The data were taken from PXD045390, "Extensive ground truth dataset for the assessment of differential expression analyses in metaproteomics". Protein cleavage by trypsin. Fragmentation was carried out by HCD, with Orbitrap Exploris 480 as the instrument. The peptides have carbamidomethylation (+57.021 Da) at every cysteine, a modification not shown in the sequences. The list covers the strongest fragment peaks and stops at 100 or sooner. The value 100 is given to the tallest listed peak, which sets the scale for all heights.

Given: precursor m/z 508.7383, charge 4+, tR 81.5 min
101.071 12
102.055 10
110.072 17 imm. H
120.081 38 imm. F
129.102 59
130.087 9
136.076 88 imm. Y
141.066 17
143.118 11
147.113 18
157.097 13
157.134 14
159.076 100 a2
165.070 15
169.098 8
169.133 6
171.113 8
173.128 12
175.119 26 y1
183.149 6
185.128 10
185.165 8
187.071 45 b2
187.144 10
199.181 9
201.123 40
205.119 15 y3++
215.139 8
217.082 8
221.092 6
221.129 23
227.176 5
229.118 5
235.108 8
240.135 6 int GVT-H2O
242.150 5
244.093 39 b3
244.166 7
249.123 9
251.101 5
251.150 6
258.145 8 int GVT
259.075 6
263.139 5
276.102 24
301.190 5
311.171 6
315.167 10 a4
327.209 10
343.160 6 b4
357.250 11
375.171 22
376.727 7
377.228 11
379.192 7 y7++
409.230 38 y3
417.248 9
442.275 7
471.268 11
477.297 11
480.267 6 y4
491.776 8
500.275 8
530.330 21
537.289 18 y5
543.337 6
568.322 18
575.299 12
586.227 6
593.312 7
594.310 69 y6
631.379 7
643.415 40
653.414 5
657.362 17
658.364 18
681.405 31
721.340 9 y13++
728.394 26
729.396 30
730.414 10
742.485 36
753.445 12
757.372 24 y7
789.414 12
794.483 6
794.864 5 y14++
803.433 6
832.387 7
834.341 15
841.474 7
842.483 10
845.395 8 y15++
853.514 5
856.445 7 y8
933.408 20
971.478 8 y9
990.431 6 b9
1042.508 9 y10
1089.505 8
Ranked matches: {"DAGVTFFDHADVYGGAPHR": 0.99}
Monoisotopic mass: 2030.9235 Da
Precursor error: +0.3 ppm
From protein: Aldo-keto reductase/oxidoreductase (pRL120118, Q1M4Y7)
Protein positions: 40-58
Protein's organism: Rhizobium johnstonii
Order not fixed by the main ion series: D1-A2, F7-H9, P17-H18
Apparently also in the isolation window: SGRPIGILADLQGPK (3+, m/z 507.96): y1 147.113, y2 244.166, y3 301.190, b6 568.322, y6 657.362, b7 681.405, y7 728.394, b8 794.483, y8 841.474